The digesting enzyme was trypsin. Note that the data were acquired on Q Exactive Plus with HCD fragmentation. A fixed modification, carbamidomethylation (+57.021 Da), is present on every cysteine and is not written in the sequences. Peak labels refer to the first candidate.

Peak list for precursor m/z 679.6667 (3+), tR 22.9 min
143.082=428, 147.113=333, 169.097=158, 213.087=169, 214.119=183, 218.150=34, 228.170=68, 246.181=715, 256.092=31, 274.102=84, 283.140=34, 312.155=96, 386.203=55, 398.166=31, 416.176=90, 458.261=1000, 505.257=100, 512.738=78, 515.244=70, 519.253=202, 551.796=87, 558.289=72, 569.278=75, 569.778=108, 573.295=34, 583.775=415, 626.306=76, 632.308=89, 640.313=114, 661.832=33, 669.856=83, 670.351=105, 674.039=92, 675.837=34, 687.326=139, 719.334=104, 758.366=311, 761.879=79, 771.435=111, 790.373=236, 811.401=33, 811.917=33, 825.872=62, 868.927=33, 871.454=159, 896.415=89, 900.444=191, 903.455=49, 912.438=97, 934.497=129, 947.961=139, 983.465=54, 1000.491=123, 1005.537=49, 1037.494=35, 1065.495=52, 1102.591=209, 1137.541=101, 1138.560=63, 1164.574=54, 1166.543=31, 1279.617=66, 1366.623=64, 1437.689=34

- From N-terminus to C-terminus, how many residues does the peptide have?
  Its length is 20 residues.

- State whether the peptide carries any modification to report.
  None to report.

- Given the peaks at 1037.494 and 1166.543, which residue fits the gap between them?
  That is a gap of 129.049, so it matches glutamate (E) (residue mass 129.043).

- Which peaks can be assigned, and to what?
  147.113 → y1
246.181 → y2
458.261 → y4
573.295 → y5
687.326 → y6
871.454 → y8
1000.491 → y9
1137.541 → y10
569.278 → y10 2+
761.879 → y14 2+
811.401 → y15 2+
868.927 → y16 2+
912.438 → y17 2+
947.961 → y18 2+
632.308 → y18 3+
983.465 → y19 2+
143.082 → b2
214.119 → b3
416.176 → b5
515.244 → b6
758.366 → b8
900.444 → b10
1037.494 → b11
519.253 → b11 2+
1166.543 → b12
583.775 → b12 2+
1279.617 → b13
640.313 → b13 2+
675.837 → b14 2+
790.373 → b16 2+
896.415 → b18 2+
228.170 → y2-H2O
283.140 → b4-H2O
398.166 → b5-H2O
626.306 → b7-NH3
213.087 → internal DP
256.092 → internal ASD-H2O
274.102 → internal ASD
312.155 → internal PDV
386.203 → internal KDAA

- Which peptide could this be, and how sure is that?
  AAASDVKDAAHEIANDPDVK [0.99]